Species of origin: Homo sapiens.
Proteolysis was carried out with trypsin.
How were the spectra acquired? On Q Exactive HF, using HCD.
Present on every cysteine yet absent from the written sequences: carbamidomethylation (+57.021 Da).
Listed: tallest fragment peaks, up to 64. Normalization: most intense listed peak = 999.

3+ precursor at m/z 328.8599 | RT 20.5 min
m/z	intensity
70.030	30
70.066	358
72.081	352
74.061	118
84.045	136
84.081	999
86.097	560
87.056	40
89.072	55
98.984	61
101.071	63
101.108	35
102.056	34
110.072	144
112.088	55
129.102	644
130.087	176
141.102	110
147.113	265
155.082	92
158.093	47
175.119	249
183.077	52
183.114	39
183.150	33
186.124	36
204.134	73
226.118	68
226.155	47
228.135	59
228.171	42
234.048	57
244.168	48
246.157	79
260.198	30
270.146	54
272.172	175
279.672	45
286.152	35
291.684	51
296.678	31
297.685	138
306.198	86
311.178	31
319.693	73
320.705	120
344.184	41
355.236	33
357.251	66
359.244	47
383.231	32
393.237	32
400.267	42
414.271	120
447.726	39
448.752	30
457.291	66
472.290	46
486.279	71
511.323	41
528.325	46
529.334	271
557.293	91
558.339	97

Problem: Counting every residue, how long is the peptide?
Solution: 10 residues.

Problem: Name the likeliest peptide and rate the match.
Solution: AQGAVTGKPR, probability 99%

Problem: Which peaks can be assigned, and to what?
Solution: 175.119 y1+, 272.172 y2+, 400.267 y3+, 457.291 y4+, 558.339 y5+, 279.672 y5++, 393.237 y8++, 158.093 y1-NH3+, 448.752 y9-NH3++, 183.077 b2-NH3+, 228.135 int. GAV, 70.066 imm P, 72.081 imm V, 74.061 imm T, 84.045 imm Q-NH3, 84.081 imm K-NH3, 101.071 imm Q, 101.108 imm K, 112.088 imm R-NH3